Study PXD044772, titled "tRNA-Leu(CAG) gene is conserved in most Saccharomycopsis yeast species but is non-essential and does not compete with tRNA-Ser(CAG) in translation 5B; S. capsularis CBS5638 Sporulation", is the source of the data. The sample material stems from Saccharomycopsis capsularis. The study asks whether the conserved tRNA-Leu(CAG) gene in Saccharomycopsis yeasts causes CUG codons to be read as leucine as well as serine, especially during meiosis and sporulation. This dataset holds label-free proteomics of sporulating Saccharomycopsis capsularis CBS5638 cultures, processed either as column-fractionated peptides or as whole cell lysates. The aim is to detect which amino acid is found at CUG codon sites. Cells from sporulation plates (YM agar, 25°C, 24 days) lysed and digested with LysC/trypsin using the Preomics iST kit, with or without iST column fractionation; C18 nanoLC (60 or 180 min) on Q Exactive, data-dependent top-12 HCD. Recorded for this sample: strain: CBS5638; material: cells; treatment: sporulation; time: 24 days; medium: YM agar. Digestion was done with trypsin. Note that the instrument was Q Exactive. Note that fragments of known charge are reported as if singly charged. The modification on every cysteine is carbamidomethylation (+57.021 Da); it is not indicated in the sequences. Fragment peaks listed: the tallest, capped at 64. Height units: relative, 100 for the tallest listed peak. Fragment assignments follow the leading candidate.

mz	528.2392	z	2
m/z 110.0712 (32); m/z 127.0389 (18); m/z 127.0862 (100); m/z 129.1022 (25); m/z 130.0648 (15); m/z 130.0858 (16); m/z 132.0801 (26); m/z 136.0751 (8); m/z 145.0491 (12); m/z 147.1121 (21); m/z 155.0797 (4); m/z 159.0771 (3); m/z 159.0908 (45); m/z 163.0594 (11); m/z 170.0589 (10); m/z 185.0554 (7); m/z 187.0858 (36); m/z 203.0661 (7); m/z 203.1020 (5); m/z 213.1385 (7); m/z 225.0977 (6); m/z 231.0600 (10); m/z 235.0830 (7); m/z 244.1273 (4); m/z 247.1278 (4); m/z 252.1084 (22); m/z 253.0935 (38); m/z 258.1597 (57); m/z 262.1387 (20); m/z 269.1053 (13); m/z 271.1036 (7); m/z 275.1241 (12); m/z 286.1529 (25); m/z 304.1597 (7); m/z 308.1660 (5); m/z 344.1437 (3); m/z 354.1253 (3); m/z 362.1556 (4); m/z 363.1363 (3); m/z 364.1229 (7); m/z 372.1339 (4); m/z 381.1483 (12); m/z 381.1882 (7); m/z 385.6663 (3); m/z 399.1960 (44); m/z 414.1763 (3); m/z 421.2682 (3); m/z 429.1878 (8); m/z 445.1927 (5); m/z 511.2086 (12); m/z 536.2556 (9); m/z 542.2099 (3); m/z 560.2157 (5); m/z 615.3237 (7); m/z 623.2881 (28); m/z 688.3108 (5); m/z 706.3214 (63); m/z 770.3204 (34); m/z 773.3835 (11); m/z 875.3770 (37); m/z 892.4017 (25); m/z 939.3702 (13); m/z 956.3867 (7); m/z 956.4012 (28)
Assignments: 147.1121: y1 +K, 262.1387: y2 +D, 399.1960: y3 +H, 536.2556: y4 +H, 623.2881: y5 +S, 770.3204: y6 +M[+15.9949], 385.6663: y6 2+, 956.4012: y7 +W, 286.1529: b2 +VW, 129.1022: y1-H2O, 130.0858: y1-NH3, 244.1273: y2-H2O, 381.1882: y3-H2O, 706.3214: y6-CH4SO, 892.4017: y7-CH4SO, 939.3702: y7-NH3, 258.1597: a2, 344.1437: int. SHH-H2O, 362.1556: int. SHH, 372.1339: int. M[+15.9949]SH, 110.0712: imm(H), 159.0908: imm(W)
Candidates:
1) VWM[+15.9949]SHHDK (prob. 99%)
Modified residues: oxidation on M3
Explained intensity: 49%
Protein: GMP synthase [glutamine-hydrolyzing] (DASC09_029500, A0AAV5QM50)
Protein positions: 134-141
Neutral mass: 1054.464 Da
Peptide ends: one end was not made by the enzyme